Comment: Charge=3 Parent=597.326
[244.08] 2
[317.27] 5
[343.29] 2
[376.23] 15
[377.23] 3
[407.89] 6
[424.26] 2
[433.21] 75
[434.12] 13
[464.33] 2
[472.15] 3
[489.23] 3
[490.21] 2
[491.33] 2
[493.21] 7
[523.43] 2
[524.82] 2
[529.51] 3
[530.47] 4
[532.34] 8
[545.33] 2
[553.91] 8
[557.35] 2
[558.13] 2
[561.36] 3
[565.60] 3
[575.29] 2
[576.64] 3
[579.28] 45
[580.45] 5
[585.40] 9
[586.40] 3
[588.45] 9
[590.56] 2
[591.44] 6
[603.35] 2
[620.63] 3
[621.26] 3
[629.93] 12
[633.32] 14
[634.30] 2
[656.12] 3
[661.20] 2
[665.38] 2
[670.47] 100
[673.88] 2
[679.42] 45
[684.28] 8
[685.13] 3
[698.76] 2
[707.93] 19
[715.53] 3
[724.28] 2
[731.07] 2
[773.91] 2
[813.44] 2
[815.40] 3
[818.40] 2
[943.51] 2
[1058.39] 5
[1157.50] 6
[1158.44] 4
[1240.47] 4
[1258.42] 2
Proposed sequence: DQVELVENMVTVGK[TMT6plex], 0.99
Modifications: a TMT 6/10/11-plex tag on K14
Calculated mass: 1788.9494 Da
From protein: Adenosine 5'-monophosphoramidase HINT3 (HINT3, Q9NQE9)
Protein positions: 102-115
Protein's organism: Homo sapiens
Precursor neutral mass: 1788.956 Da
Peak identities: 376.23 y1+, 433.21 y2+, 532.34 y3+, 633.32 y4+, 317.27 y4++, 489.23 y7++, 553.91 y8++, 724.28 y11++, 773.91 y12++, 244.08 b2+, 472.15 b4+, 585.40 b5+, 684.28 b6+, 813.44 b7+, 464.33 b8++, 1058.39 b9+, 1157.50 b10+, 579.28 b10++, 1258.42 b11+, 629.93 b11++, 679.42 b12++, 707.93 b13++, 670.47 b12-H2O++, 377.23 y1+ M+1, 434.12 y2+ M+1, 586.40 b5+ M+1, 634.30 y4+ M+1, 685.13 b6+ M+1, 1158.44 b10+ M+1

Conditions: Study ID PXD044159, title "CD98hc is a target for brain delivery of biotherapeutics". Species sampled: Homo sapiens. Protein cleavage by trypsin. The fragmentation method was CID, and the measurements were made on Orbitrap Fusion. The fragment scans are low resolution (about ±0.5 m/z).